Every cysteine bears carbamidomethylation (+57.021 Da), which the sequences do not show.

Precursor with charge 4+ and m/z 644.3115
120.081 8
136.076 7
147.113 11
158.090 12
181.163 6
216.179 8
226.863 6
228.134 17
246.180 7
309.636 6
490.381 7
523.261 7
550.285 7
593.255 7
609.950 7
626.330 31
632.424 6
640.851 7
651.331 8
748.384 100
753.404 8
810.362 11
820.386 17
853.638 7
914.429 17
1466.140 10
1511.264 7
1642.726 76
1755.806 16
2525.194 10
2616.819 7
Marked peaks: 147.113 -> y_1 +K, 550.285 -> y_6, 651.331 -> y_7 +T, 748.384 -> y_8 +P, 810.362 -> y_16 2+, 228.134 -> b_2 +VQ, 1642.726 -> b_15, 1755.806 -> b_16 +L, 136.076 -> immonium Y
Match: VQETGDIVISNAYVDLAPTSGTSAK plus a calcium ion in place of two protons (+37.947 Da), site not determined [0.40]; something unlisted [0.60]

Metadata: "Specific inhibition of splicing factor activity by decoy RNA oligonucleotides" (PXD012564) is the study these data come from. Sample source (organism): Homo sapiens. The sample: strain: HEK293; material: nuclear extract; extract: biotinylated RNA oligonucleotide pull-down. Proteolytic enzyme: trypsin. Instrument | Q Exactive. Multiply charged fragments may be listed at their singly charged m/z, since the data were charge-deconvoluted.